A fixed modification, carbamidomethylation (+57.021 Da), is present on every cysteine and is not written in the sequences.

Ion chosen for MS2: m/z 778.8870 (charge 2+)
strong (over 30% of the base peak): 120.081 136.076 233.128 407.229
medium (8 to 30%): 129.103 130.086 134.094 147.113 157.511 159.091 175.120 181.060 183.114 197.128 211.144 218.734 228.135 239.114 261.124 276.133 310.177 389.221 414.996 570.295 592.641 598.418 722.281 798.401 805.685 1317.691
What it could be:
* LNM(+15.99)GDVIDIYPYK	99%
Modified residues: oxidation on M3
Chemical formula: C71H109N15O22S
Calculated mass: 1555.7592 Da
Mass error: +0.1 ppm
Intensity explained: 59%
Backbone bonds with an ion: 6 of 12
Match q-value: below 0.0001
Source protein: Aconitate hydratase B (acnB, B4F0Y3)
Protein's organism: Proteus mirabilis
Residues the ladder does not order: L1-N2, M3-I7, D8-I9
Peak assignments: 147.11 is y1; 310.18 is y2; 407.23 is y3; 570.30 is y4; 798.40 is y6; 228.14 is b2; 129.10 is y1-H2O; 130.09 is y1-NH3; 389.22 is y3-H2O; 233.13 is internal-YP-CO; 261.12 is internal-YP; 136.08 is imm(Y)

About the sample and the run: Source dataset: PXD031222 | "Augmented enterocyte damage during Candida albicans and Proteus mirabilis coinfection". Species listed for the study: Candida albicans and Proteus mirabilis HI4320. The sample: strain: HI4320; medium: KBM cell culture medium; treatment: none (unconditioned medium); time: 5 h. Peptides were produced with trypsin as the protease. Mass spectrometer: Q Exactive HF.